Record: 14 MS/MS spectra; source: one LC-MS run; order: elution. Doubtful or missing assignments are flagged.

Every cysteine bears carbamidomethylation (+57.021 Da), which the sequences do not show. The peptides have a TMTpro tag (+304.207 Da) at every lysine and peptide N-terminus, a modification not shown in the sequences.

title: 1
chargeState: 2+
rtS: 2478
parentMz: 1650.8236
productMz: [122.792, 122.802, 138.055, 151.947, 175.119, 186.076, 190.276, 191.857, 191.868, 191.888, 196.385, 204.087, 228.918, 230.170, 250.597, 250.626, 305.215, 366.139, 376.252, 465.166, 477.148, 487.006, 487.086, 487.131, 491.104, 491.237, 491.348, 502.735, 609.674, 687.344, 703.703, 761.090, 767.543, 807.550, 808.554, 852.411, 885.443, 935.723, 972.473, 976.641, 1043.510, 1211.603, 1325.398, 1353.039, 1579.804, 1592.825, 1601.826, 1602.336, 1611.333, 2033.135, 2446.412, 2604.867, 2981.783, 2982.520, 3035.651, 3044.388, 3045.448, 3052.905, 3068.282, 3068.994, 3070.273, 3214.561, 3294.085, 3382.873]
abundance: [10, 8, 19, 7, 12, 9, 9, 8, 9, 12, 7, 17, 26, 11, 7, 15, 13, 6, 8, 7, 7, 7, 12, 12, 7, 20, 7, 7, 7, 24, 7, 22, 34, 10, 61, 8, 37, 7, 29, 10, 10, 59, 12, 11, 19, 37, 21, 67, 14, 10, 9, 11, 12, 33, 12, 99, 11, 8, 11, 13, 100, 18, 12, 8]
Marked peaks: y1 +R = 175.12; y6 = 687.34; y8 +PT = 885.44; y9 +S = 972.47; y10 +A = 1043.51; y12 +PA = 1211.60; b1 +A = 376.25; b2 +K = 808.55; b4 +PA = 976.64; precursor-H3PO4++ = 1601.83; tag ion = 305.22; precursor-H3PO4++ iso1 = 1602.34
Matches:
- AKPAAQSEEETATS[+79.9663]PAASPTPQSAER [weak, 60%]
- AKPAAQS[+79.9663]EEETATSPAASPTPQSAER [very weak, 15%]
- AKPAAQSEEET[+79.9663]ATSPAASPTPQSAER [very weak, 10%]
Protein: Eukaryotic translation initiation factor 3 subunit B (Eif3b, Q8JZQ9); Species: Mus musculus

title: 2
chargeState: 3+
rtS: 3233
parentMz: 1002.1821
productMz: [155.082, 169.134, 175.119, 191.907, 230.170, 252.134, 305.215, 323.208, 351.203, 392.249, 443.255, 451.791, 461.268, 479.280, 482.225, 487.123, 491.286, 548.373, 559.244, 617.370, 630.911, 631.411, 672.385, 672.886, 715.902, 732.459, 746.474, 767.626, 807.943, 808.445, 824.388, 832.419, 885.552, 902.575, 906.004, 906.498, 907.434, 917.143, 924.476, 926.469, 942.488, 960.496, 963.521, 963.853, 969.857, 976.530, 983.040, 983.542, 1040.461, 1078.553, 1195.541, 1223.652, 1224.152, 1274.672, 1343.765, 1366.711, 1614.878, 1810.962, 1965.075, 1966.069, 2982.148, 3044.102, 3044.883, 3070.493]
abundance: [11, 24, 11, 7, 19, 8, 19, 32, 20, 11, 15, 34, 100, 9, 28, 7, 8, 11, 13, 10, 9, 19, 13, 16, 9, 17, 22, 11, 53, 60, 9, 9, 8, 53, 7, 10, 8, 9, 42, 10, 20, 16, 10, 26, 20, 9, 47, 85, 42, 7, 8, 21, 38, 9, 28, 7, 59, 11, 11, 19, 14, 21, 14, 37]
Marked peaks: y1 +R = 175.12; y5 = 902.58; y5++ = 451.79; y9 = 1343.77; y9++ = 672.39; y10++ +S = 715.90; y12 +PS = 1614.88; y12++ = 807.94; y14++ +PV = 906.00; y16 +PG = 1965.08; y16++ = 983.04; y21++ = 1223.65; b1 +S = 392.25; b2 +S[+79.9663] = 559.24; b5 +PPA = 824.39; b7 +TD = 1040.46; y5-NH3 = 885.55; b2-H3PO4 = 461.27; b6-H2O = 907.43; b7-H3PO4 = 942.49; PG internal = 155.08; PGP internal = 252.13; PGPV internal = 351.20; PPATD internal = 482.23; PTK internal = 631.41; tag ion = 305.22; y9++ iso1 = 672.89; y12++ iso1 = 808.45; y14++ iso1 = 906.50; y16++ iso1 = 983.54; y21++ iso1 = 1224.15; y16 iso1 = 1966.07
Matches:
- SS[+79.9663]PPATDPGPVPSSPSQEPPTKR [strong, 90%]
Share of listed intensity explained: 65%; Protein: UBX domain-containing protein 1 (Ubxn1, Q922Y1); Species: Mus musculus

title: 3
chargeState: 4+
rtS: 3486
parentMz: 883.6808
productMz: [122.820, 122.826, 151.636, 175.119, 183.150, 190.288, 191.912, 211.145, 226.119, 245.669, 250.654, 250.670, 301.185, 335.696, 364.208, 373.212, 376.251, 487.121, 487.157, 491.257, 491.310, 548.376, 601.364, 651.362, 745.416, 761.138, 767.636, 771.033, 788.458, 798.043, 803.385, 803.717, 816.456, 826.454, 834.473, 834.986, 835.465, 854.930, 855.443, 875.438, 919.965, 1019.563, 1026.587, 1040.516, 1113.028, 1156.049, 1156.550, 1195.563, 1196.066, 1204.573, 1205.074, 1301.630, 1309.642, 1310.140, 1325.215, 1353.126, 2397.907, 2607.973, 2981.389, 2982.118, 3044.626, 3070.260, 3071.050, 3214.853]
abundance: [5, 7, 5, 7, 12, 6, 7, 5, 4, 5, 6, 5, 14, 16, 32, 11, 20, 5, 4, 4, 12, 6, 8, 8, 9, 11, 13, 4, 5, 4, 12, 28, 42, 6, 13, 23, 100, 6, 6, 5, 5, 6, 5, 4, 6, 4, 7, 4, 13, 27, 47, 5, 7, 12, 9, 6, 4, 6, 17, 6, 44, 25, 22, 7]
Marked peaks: y1 +R = 175.12; b1 +A = 376.25; b3 +PQ = 601.36; b5 +SG = 745.42; b6 +A = 816.46; b8 +PL = 1026.59; y4-NH3++ = 250.65; y15-H3PO4++ = 854.93; y21-H3PO4++ = 1156.05; y22-H3PO4++ = 1204.57; y24-H3PO4++ = 1309.64; a6 = 788.46; y21-H3PO4++ iso1 = 1156.55; y22-H3PO4++ iso1 = 1205.07; y24-H3PO4++ iso1 = 1310.14
Matches:
- APQSGAPLPSSGNEQHS[+79.9663]SASIFEHVDRVSR [very weak, 25%]
- APQSGAPLPSSGNEQHSSASIFEHVDRVS[+79.9663]R [very weak, 20%]
- APQSGAPLPSSGNEQHSS[+79.9663]ASIFEHVDRVSR [very weak, 20%]
- APQSGAPLPSSGNEQHSSAS[+79.9663]IFEHVDRVSR [very weak, 20%]

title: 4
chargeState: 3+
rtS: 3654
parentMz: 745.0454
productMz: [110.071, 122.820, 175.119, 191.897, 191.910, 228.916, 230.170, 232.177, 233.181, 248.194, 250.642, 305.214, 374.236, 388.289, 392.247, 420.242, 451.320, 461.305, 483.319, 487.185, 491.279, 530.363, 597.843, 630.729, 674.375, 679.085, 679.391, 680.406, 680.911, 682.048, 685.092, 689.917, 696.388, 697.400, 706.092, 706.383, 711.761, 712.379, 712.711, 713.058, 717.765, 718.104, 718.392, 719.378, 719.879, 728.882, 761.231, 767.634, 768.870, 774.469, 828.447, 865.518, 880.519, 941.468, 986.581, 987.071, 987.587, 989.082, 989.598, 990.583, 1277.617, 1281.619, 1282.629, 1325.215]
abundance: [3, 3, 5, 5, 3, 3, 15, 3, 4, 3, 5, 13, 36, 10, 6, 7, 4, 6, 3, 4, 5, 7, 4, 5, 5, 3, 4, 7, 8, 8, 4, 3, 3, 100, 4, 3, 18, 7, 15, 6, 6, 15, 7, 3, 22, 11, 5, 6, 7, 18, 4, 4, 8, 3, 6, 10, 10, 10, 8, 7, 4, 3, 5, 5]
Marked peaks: y1 +R = 175.12; y7 = 697.40; y9 +ED = 941.47; b1 +D = 420.24; b3++ +LK = 483.32; b7++ = 768.87; y7-H2O = 679.39; b5-H3PO4++ = 597.84; b7-H3PO4++ = 719.88; a1 = 392.25; precursor-H3PO4+++ = 712.38; tag ion = 305.21; precursor-H3PO4+++ iso1 = 712.71
Matches:
- DLKCS[+79.9663]EDPPTGIGR [strong, 90%]
Share of listed intensity explained: 36%; Protein: Leucine zipper protein 1 (Luzp1, Q8R4U7); Species: Mus musculus

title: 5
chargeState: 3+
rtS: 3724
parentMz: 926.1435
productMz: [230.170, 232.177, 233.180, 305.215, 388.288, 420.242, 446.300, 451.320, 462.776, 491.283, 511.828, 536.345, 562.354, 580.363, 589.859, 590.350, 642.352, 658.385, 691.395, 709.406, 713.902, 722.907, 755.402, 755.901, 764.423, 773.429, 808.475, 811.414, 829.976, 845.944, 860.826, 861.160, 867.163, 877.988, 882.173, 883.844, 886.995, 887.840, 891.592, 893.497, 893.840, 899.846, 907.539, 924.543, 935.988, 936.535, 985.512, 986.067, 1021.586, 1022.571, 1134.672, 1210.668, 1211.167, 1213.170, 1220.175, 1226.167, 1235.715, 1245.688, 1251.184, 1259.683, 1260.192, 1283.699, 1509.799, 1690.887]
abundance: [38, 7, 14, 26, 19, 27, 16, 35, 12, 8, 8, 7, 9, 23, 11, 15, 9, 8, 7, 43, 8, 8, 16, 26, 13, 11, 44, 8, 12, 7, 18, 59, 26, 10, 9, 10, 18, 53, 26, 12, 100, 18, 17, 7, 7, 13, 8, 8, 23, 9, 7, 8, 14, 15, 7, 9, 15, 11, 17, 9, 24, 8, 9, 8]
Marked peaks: y1 +K = 451.32; y5 = 924.54; y5++ = 462.78; y8 +PFD = 1283.70; y8++ = 642.35; y10 +PE = 1509.80; y10++ = 755.40; b3-H3PO4 = 891.59; b3-H3PO4++ = 446.30; precursor-H3PO4+++ = 893.50; tag ion = 305.22; y10++ iso1 = 755.90
Matches:
- AKT[+79.9663]PT[+79.9663]PEPFDSETRK [strong, 90%]
Share of listed intensity explained: 18%; Protein: Nuclear receptor-binding protein 2 (Nrbp2, Q91V36); Species: Mus musculus

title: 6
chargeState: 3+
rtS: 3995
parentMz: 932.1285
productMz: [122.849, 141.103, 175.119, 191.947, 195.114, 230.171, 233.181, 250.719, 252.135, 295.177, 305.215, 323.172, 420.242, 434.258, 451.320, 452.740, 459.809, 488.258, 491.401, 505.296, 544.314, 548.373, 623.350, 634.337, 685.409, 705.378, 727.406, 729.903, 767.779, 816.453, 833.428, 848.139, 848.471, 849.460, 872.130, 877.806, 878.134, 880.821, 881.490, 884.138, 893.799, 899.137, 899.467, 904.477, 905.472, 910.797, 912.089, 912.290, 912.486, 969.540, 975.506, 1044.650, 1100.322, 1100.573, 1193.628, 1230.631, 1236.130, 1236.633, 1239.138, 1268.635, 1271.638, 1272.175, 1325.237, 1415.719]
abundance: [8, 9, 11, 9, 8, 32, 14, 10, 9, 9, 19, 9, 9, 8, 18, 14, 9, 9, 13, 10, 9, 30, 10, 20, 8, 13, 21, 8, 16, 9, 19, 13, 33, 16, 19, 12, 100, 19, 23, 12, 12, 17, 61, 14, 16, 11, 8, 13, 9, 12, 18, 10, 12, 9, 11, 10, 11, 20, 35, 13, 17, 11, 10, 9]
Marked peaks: y1 +K = 451.32; y2 +P = 548.37; y5++ +LTR = 459.81; b1 +E = 434.26; b2 +A = 505.30; b3 +E = 634.34; b4 +A = 705.38; b5 +Q = 833.43; b6 +A = 904.48; b7 +A = 975.51; y7-H3PO4 = 1044.65; precursor-H3PO4+++ = 899.47; precursor-CH4SO+++ = 910.80; tag ion = 305.22
Matches:
- EAEAQAAM[+15.9949]EANSEGS[+79.9663]LTRPK [moderate, 80%]
- EAEAQAAM[+15.9949]EANS[+79.9663]EGSLTRPK [very weak, 10%]
- EAEAQAAM[+15.9949]EANSEGSLT[+79.9663]RPK [very weak, 5%]
Protein: Complexin-1 (Cplx1, P63040); Species: Mus musculus

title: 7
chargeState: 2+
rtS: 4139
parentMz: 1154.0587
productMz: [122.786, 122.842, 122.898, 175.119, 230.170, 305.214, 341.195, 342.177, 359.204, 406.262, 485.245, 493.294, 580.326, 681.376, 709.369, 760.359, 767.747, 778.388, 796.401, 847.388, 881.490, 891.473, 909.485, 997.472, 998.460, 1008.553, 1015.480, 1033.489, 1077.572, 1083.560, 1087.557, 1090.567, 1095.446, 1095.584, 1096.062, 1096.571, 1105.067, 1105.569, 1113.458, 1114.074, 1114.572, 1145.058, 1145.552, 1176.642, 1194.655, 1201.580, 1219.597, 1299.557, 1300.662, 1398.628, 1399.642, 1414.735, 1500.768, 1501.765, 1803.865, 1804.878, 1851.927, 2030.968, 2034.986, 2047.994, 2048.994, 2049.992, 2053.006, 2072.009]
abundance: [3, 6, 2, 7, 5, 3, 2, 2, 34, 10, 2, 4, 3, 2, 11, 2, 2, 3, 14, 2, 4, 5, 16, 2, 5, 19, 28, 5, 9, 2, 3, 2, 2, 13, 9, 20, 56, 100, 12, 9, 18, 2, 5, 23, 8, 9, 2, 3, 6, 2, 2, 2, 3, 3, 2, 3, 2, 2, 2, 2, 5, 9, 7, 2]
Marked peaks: y1 +R = 175.12; y3 +PS = 359.20; y11 = 1113.46; y13 +SV = 1299.56; y14 +V = 1398.63; b1 +T = 406.26; b2 +S = 493.29; b3 +S = 580.33; b4 +E = 709.37; b5 +S = 796.40; b6 +I = 909.49; b7 +V = 1008.55; b8 +S = 1095.58; b9 +V = 1194.66; y3-H2O = 341.20; y3-NH3 = 342.18; y5-H3PO4 = 485.25; y8-H3PO4 = 760.36; y9-H3PO4 = 847.39; y11-H3PO4 = 1015.48; y11-H2O = 1095.45; y13-H3PO4 = 1201.58; y16-H3PO4 = 1500.77; y19-H3PO4 = 1803.87; b5-H2O = 778.39; b6-H2O = 891.47; b8-H2O = 1077.57; b9-H2O = 1176.64; a4 = 681.38; a6 = 881.49; precursor-H3PO4++ = 1105.07; precursor-H2O++ = 1145.06; precursor-NH3++ = 1145.55; tag ion = 305.21; precursor-H3PO4++ iso1 = 1105.57; y14 iso1 = 1399.64; y16-H3PO4 iso1 = 1501.77; y19-H3PO4 iso1 = 1804.88
Matches:
- TSSESIVSVPASSTSGS[+79.9663]PSR [weak, 40%]
- TSSESIVSVPASSTS[+79.9663]GSPSR [very weak, 25%]
- TSSESIVSVPASS[+79.9663]TSGSPSR [very weak, 20%]
- TSSESIVSVPASST[+79.9663]SGSPSR [very weak, 10%]
Protein: Actin-binding LIM protein 2 (Ablim2, Q8BL65); Species: Mus musculus

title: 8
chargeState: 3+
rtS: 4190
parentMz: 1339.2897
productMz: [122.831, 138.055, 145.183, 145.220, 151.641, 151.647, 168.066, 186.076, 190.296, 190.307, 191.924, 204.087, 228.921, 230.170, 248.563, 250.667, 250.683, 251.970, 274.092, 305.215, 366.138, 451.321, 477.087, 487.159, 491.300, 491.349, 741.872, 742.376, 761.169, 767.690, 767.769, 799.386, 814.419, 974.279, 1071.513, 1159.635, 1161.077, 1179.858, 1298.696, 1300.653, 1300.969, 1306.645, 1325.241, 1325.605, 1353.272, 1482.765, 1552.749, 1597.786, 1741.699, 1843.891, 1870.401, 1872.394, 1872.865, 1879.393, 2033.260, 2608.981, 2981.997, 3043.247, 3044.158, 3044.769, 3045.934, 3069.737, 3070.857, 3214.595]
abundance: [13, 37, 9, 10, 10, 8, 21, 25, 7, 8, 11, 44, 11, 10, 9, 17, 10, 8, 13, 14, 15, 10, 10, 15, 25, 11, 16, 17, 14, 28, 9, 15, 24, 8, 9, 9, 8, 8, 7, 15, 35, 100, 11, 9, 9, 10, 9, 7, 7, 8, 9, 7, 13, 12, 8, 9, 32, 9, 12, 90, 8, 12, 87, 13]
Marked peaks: y1 +K = 451.32; y10 = 1482.77; y10++ = 741.87; y11 +D = 1597.79; y11++ = 799.39; b1 +W = 491.30; b4 +AHD = 814.42; y22-H3PO4++ = 1552.75; b15-H3PO4++ = 1161.08; precursor-H3PO4+++ = 1306.65; tag ion = 305.22; y10++ iso1 = 742.38
Matches:
- WAHDKFS[+79.9663]GEEGEIEDDESGTENREEK [weak, 60%]

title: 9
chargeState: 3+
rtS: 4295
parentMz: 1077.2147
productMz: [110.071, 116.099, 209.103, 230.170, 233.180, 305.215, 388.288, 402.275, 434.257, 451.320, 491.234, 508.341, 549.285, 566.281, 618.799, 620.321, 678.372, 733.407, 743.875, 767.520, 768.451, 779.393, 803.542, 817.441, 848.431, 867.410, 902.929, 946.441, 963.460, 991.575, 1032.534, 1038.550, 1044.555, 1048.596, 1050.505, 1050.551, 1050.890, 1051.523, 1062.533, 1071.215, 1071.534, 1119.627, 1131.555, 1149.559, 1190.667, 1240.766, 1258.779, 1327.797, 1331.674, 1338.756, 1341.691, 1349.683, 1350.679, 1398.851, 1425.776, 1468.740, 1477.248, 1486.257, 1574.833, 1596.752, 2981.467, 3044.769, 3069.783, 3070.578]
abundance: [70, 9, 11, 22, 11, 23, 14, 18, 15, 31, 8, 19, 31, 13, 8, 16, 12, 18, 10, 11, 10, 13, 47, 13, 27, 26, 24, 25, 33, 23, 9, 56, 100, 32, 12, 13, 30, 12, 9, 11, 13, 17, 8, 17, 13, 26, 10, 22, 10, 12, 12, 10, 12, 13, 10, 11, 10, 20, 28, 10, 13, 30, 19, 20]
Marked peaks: y1 +K = 451.32; y4 +PVR = 803.54; y4++ = 402.28; y9 = 1338.76; y10 +S = 1425.78; y12++ +HA = 817.44; b1 +E = 434.26; b2 +D = 549.29; b3 +A = 620.32; b4 +L = 733.41; b5 +D = 848.43; b6 +D = 963.46; b8 +SV = 1149.56; b13 = 1596.75; b14++ +H = 867.41; b15++ +A = 902.93; b16++ +S = 946.44; b18++ +PL = 1051.52; y9-H3PO4 = 1240.77; y10-H3PO4 = 1327.80; y11-H3PO4 = 1398.85; y12-H3PO4++ = 768.45; y17-NH3++ = 1032.53; b8-H2O = 1131.56; precursor-H3PO4+++ = 1044.56; precursor-H2O+++ = 1071.22; precursor-NH3+++ = 1071.53; HA internal = 209.10; imm(H) = 110.07; tag ion = 305.22
Matches:
- EDALDDSVSSSSVHASPLASS[+79.9663]PVRK [strong, 95%]
Share of listed intensity explained: 56%; Protein: E3 SUMO-protein ligase RanBP2 (Ranbp2, Q9ERU9); Species: Mus musculus

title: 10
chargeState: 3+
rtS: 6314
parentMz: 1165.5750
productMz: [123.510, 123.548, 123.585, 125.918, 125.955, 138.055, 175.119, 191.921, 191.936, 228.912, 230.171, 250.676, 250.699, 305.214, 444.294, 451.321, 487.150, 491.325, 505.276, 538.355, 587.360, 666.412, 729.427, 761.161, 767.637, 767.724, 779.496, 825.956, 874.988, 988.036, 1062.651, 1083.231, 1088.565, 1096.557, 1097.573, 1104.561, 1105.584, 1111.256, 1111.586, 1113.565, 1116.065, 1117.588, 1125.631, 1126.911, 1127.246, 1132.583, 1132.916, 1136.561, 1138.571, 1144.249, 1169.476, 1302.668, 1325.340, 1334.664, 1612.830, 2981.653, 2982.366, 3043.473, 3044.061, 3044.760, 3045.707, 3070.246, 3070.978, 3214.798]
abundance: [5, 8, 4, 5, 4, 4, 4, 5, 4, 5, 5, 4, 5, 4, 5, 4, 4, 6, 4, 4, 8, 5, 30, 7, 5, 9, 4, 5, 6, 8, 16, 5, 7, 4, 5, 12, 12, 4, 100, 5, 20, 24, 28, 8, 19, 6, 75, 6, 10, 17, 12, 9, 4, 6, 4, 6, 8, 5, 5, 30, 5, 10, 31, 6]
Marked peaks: y1 +R = 175.12; y4 +VLG = 444.29; y7 +GVE = 729.43; y11 = 1125.63; y17++ = 874.99; y19++ +PE = 988.04; b3-H3PO4 = 587.36; b18-H3PO4++ = 1136.56; b22-H3PO4++ = 1334.66; precursor-H3PO4+++ = 1132.92; precursor-CH4SO+++ = 1144.25; tag ion = 305.21
Matches:
- RGS[+79.9663]MNNEM[+15.9949]LSPEVGPVRDPLADGVEVLGR [very weak, 35%]
- RGSM[+15.9949]NNEMLS[+79.9663]PEVGPVRDPLADGVEVLGR [very weak, 35%]
- RGS[+79.9663]M[+15.9949]NNEMLSPEVGPVRDPLADGVEVLGR [very weak, 20%]
Protein: Membrane-associated phosphatidylinositol transfer protein 1 (Pitpnm1, O35954); Species: Mus musculus

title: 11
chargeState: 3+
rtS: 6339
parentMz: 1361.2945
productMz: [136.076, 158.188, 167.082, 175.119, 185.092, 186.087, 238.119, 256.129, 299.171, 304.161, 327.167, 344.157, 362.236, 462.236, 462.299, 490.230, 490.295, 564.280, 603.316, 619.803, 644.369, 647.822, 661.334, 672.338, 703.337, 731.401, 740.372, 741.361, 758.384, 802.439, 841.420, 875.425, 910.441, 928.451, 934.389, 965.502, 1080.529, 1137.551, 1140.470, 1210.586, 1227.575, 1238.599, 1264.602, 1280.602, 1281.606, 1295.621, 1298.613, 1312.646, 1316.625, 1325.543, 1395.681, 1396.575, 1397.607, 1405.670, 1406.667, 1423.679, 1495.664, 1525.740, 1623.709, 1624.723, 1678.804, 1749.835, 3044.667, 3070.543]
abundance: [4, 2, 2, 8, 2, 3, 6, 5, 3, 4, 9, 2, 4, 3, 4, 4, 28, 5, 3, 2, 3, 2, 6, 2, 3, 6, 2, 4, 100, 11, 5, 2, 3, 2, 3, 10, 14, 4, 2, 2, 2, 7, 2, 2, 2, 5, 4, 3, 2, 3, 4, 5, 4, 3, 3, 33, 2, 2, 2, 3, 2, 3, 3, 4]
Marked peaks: y1 +R = 175.12; y2 +E = 304.16; y4 +PY = 564.28; y5 +P = 661.33; y6 +P = 758.38; y9 +NST[+79.9663] = 1140.47; y11 +NA = 1325.54; y13 +VA = 1495.66; y15 +GA = 1623.71; b1 +G = 362.24; b2 +Q = 490.30; b4 +PG = 644.37; b5 +S = 731.40; b6 +A = 802.44; b7 +Y = 965.50; b8 +D = 1080.53; b9 +G = 1137.55; b10 +T = 1238.60; b11 +G = 1295.62; b12 +Q = 1423.68; b15 +PSA = 1678.80; b16 +A = 1749.84; y6-H2O = 740.37; y6-NH3 = 741.36; y7-H3PO4 = 841.42; y8-H3PO4 = 928.45; y11-H3PO4 = 1227.58; y12-H3PO4 = 1298.61; y15-H3PO4 = 1525.74; b12-H2O = 1405.67; a2 = 462.30; a12 = 1395.68; PS-H2O internal = 167.08; PS internal = 185.09; GQ internal = 186.09; PSA-H2O internal = 238.12; PSA internal = 256.13; GAVA internal = 299.17; PSAA internal = 327.17; GTGQ internal = 344.16; PSAAY internal = 490.23; PSAAYL internal = 603.32; imm(Y) = 136.08; b12-H2O iso1 = 1406.67; y15 iso1 = 1624.72
Matches:
- GQPGSAYDGTGQPSAAYLSMSQGAVANANST[+79.9663]PPPYER [strong, 95%]
Share of listed intensity explained: 87%; Protein: RNA-binding protein 14 (Rbm14, Q8C2Q3); Species: Mus musculus

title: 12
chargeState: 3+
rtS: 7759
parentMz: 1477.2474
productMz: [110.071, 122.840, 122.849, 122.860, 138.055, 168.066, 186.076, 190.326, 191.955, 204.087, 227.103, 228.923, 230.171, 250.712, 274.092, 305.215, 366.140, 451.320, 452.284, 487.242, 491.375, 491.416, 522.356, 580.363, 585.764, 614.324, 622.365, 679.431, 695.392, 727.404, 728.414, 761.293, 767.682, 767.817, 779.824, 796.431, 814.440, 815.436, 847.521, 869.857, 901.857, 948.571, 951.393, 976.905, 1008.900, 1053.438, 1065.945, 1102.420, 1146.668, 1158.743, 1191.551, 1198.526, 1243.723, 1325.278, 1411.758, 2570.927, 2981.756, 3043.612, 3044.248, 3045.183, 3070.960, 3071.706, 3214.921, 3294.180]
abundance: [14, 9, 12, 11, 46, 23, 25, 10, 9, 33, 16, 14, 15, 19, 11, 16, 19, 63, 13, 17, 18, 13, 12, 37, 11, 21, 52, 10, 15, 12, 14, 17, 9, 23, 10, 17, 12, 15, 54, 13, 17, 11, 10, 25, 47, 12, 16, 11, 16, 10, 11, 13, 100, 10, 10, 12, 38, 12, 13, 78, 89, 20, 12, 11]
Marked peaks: y1 +K = 451.32; y2 +E = 580.36; y3 +D = 695.39; b1 +F = 452.28; b7 = 1198.53; b11++ = 779.82; b13++ +ED = 901.86; b14++ +V = 951.39; b15++ +D = 1008.90; imm(H) = 110.07; tag ion = 305.22
Matches:
- FSEMM[+15.9949]DHMGGDEDVDLPEVDGADDDS[+79.9663]QDS[+79.9663]DDEK [weak, 45%]
- FSEM[+15.9949]MDHMGGDEDVDLPEVDGADDDS[+79.9663]QDS[+79.9663]DDEK [weak, 45%]
Protein: Prostaglandin E synthase 3 (Ptges3, Q9R0Q7); Species: Mus musculus

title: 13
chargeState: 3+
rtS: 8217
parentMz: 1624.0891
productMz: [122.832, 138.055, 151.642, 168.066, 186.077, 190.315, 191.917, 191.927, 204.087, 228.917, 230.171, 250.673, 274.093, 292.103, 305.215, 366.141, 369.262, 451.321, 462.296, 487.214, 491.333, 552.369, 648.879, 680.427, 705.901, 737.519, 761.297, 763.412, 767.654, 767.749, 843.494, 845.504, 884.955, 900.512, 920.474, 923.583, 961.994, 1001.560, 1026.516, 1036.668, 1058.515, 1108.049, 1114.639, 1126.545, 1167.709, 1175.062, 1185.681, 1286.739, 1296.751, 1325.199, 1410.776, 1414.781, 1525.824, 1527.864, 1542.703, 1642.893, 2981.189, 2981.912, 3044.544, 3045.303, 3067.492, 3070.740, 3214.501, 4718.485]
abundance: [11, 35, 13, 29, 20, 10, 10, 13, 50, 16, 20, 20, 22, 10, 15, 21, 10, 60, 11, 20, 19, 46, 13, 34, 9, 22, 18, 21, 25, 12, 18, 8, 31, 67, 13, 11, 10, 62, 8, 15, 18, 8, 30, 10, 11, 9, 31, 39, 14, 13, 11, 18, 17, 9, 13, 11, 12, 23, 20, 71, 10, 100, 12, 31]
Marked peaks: y1 +K = 451.32; y2 +T = 552.37; y3 +Q = 680.43; y4 +Y = 843.49; y5 +G = 900.51; y6 +T = 1001.56; y7 +L = 1114.64; y8 +A = 1185.68; y9 +T = 1286.74; y10 +Q = 1414.78; y11 +L = 1527.86; y12 +D = 1642.89; b1 +K = 737.52; b1++ = 369.26; b3 +GE = 923.58; b3++ = 462.30; b4 +L = 1036.67; b5 +M = 1167.71; b6 +E = 1296.75; b6++ = 648.88; b7++ +N = 705.90; b8 +D = 1525.82; b8++ = 763.41; b10++ +QD = 884.96; b11++ +A = 920.47; b13++ +M[+15.9949]E = 1058.52; tag ion = 305.22
Matches:
- KGELMENDQDAM[+15.9949]EYS[+79.9663]S[+79.9663]EEEEVDLQTALTGYQTK [weak, 55%]
- KGELMENDQDAM[+15.9949]EY[+79.9663]SS[+79.9663]EEEEVDLQTALTGYQTK [very weak, 25%]
- KGELMENDQDAM[+15.9949]EY[+79.9663]S[+79.9663]SEEEEVDLQTALTGYQTK [very weak, 20%]
Protein: Probable ATP-dependent RNA helicase DDX46 (Ddx46, Q569Z5); Species: Mus musculus

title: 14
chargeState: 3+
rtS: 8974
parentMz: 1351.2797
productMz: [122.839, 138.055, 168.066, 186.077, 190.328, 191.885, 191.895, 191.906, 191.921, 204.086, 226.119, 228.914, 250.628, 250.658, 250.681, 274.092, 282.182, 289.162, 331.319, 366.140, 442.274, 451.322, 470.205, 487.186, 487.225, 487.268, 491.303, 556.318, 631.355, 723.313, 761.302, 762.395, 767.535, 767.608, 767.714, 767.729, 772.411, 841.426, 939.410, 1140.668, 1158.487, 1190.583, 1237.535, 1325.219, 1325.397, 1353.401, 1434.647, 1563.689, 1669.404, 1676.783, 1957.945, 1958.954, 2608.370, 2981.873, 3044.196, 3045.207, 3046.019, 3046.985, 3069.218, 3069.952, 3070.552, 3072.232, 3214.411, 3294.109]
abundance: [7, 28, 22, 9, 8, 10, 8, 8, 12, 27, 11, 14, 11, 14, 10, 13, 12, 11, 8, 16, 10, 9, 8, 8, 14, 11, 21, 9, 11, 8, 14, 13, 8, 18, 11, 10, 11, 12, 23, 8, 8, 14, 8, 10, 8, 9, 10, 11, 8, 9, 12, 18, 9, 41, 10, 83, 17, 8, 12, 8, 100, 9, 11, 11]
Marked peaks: y2 +NR = 289.16; y5 +TQI = 631.36; y6 +M = 762.40; y9 +NQW = 1190.58; y11 +ED = 1434.65; y12 +E = 1563.69; y13 +L = 1676.78; y16 +PAL = 1957.95; b1 +H = 442.27; b2 +N = 556.32; b3 +S[+79.9663] = 723.31; b4-H3PO4 = 772.41; b5-H3PO4 = 939.41; b5-H3PO4++ = 470.21; b8-H3PO4 = 1237.54; y16 iso1 = 1958.95
Matches:
- HNS[+79.9663]FS[+79.9663]PNSPQFNVSSPALLEEDNQWMTQINR [strong, 85%]
Share of listed intensity explained: 20%; Protein: N-terminal EF-hand calcium-binding protein 1 (Necab1, Q8BG18); Species: Mus musculus

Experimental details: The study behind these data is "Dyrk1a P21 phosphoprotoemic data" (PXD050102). Sample origin: Mus musculus. The study characterises knock-in mice carrying a human autism-linked Dyrk1a frameshift mutation (I48K) and tests whether early chronic lithium treatment rescues their phenotypes. Whole-brain phospho-proteomes were compared between wild-type and mutant mice, vehicle- or lithium-treated, at postnatal day 21. Only two fraction runs are deposited, so each run likely holds several conditions. Experimental condition: material: whole brain; time: postnatal day 21; extract: phosphopeptide immunoaffinity enrichment. Proteins were digested with trypsin. Recorded with HCD fragmentation (instrument: Orbitrap Fusion).